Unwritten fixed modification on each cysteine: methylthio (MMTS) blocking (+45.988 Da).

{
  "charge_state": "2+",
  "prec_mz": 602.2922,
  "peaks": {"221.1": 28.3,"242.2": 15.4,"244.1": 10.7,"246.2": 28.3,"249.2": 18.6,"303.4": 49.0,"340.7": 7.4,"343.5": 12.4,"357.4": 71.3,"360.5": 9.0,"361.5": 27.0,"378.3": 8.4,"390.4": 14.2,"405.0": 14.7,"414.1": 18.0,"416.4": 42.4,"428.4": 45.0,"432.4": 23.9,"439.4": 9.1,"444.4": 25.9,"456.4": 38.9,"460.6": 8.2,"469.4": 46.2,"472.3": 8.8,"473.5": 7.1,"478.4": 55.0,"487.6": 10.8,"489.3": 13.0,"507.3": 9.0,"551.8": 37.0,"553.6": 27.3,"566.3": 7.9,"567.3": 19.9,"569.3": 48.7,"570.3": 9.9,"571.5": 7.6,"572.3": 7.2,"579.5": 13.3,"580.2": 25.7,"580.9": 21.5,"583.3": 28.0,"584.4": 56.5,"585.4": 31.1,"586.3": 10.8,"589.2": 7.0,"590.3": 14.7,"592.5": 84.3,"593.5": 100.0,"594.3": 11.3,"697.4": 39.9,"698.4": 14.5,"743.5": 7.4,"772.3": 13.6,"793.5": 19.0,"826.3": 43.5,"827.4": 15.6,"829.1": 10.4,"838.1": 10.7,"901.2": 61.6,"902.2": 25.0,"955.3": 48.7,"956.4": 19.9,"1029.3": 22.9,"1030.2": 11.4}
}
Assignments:
  303.4 y2 +KR
  432.4 y3 +E
  569.3 y4 +H
  697.4 y5 +Q
  826.3 y6 +E
  955.3 y7 +E
  478.4 y7++
  551.8 y8++ +F
  249.2 b2 +TF
  507.3 b4 +EE
  772.3 b6 +QH
  901.2 b7 +E
  1029.3 b8 +K
  221.1 a2
  593.5 prec-H2O++
  570.3 y4 13C
  698.4 y5 13C
  827.4 y6 13C
  902.2 b7 13C
  956.4 y7 13C
  1030.2 b8 13C
First choice: TFEEQHEKR
Probability: 0.99
Modified residues: none
Formula: C51H78N16O18
Theoretical neutral mass: 1202.5680 Da
Share of listed intensity explained: 43%
Cleavages seen: 8 of 8
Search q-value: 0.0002
Species: Bemisia tabaci
Neutral mass: 1202.570 Da
Residues whose order the peaks leave open: none

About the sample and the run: organism=Bemisia tabaci. Experimental condition: material: whole adult insects; medium: cotton seedlings. The protease here was trypsin. Acquired on LTQ Orbitrap Velos. Fragment m/z values are accurate only to about 0.5.